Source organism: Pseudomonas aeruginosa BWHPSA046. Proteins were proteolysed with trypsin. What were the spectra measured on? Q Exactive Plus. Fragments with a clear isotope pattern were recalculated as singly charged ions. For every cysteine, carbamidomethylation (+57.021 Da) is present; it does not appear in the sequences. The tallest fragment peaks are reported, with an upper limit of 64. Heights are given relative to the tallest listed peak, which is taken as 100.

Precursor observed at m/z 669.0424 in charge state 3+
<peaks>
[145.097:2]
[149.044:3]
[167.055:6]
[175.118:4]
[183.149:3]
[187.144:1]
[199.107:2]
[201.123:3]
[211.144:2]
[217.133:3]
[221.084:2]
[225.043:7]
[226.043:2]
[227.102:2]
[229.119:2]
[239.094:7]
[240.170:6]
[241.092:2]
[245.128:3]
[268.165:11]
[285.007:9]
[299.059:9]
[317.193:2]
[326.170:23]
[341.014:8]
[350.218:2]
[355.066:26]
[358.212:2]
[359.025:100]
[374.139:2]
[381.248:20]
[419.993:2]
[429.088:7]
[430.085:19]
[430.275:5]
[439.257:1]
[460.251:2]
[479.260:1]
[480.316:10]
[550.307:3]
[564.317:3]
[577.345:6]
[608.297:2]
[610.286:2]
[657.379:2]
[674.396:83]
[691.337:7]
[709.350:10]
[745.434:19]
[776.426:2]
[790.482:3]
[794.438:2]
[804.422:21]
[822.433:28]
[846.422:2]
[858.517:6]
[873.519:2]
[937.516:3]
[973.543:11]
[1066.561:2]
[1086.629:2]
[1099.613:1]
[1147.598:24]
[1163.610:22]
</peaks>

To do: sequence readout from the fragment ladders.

Given a precursor m/z of 669.0424 and a charge of 3+, the neutral mass equals 2004.105 Da.

y ions, from the C-terminus, starting at water plus a proton (19.018):
y1 175.118: +156.100 = R
y3 317.193: +142.075 = tentatively A + A
y4 430.275: +113.082 = L/I
y5 577.345: +147.070 = F
y6 674.396: +97.051 = P
y7 745.434: +71.038 = A
y8 858.517: +113.083 = L/I
y9 973.543: +115.026 = D
y10 1086.629: +113.086 = L/I
From the last y ion to the intact peptide (MH+): 918.48 = residues not identified by this step

Starting from a proton (1.007), the b series reads from the N-terminus:
b? 350.218: +349.211 = residues not identified by this step
b? 479.260: +129.042 = E
b? 608.297: +129.037 = E
b? 709.350: +101.053 = T
b? 822.433: +113.083 = L/I
b? 1147.598: +325.165 = residues not identified by this step

The complement of y 1086.629 lies 97.06 from b 822.433: P

Putting the steps together: [gap 349.211]EETLPLDLAPFL[gap 142.075]R. This is not a full sequence. Mass does not tell L from I, so L stands for either.

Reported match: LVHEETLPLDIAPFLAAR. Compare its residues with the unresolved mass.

Gap 349.211 -> LVH (349.211)
Gap 142.075 -> AA (142.074)
Calculated mass 2004.104 Da; observed 2004.105 Da.

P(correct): 0.99
Peak labels:
  175.118 y1
  183.149 internal LP-CO
  201.123 internal LD-CO
  211.144 internal LP
  217.133 internal PF-CO
  229.119 internal LD
  245.128 internal PF
  317.193 y3
  326.170 internal PLD
  350.218 b3
  358.212 internal PFL
  430.275 y4
  439.257 internal LPLD
  460.251 b8++
  479.260 b4
  577.345 y5
  608.297 b5
  674.396 y6
  691.337 b6-H2O
  709.350 b6
  745.434 y7
  794.438 a7
  804.422 b7-H2O
  822.433 b7
  858.517 y8
  937.516 y17-H2O++
  973.543 y9
  1086.629 y10
  1147.598 b10